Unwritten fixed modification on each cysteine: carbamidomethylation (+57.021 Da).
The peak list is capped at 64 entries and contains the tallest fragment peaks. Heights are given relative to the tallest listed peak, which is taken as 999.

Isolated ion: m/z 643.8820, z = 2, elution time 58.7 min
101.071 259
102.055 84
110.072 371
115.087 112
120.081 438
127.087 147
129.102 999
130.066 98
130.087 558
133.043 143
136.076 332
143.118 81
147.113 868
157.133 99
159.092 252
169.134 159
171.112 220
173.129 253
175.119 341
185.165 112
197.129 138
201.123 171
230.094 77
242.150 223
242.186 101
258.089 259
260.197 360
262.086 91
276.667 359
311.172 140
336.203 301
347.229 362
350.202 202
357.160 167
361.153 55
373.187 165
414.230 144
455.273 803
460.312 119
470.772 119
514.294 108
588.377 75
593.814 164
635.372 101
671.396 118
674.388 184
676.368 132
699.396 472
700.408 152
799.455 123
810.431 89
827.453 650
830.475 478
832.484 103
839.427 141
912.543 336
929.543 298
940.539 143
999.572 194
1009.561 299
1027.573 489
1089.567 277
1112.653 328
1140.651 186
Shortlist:
* RALNPFQLSLK [99%]
Mods: none | Intensity explained: 65% | Cleavages seen: 7 of 10 | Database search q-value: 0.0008 | Species: Dreissena polymorpha | Observed mass: 1285.749 Da | Order taken from the database: R1-N4
Peaks accounted for: y1 147.113 | y2 260.197 | y3 347.229 | y4 460.312 | y5 588.377 | y7 832.484 | b4 455.273 | b5(2+) 276.667 | b6 699.396 | b6(2+) 350.202 | b7 827.453 | b7(2+) 414.230 | b8 940.539 | b8(2+) 470.772 | b9 1027.573 | b9(2+) 514.294 | b10 1140.651 | y1-18 129.102 | y1-17 130.087 | y2-18 242.186 | y10-18 1112.653 | b7-17 810.431 | b9-18 1009.561 | a6 671.396 | a7 799.455 | a8 912.543 | a9 999.572 | p-17(2+) 635.372 | int LS-28 173.129 | int LS 201.123 | int QL 242.150 | int PFQ 373.187 | Q immonium 101.071 | F immonium 120.081

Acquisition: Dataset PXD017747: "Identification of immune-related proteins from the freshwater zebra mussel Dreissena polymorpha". The sample derives from Dreissena polymorpha. The protease used was trypsin. Acquired on Q Exactive HF.